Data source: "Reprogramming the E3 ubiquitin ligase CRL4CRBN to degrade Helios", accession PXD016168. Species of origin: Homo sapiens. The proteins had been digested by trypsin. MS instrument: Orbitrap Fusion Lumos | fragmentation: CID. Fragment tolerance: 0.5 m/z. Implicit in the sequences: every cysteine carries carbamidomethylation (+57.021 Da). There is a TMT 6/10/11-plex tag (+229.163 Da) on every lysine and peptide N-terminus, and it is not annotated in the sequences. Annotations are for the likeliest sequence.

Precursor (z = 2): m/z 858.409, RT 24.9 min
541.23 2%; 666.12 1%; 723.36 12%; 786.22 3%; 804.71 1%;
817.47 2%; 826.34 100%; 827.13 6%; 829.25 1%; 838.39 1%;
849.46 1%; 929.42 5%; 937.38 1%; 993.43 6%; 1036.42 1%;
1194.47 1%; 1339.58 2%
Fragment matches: 723.36 is y6, 1339.58 is y12, 993.43 is b7, 1194.47 is b9
Rank 1: M[Oxidation]SSEVVDSNPYSR (90%)
Modifications: oxidation on M1
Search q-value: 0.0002
From protein: Ubiquitin-like modifier-activating enzyme 5 (UBA5, Q9GZZ9)
Order not fixed by the main ion series: S2-D7, S8-N9, P10-R13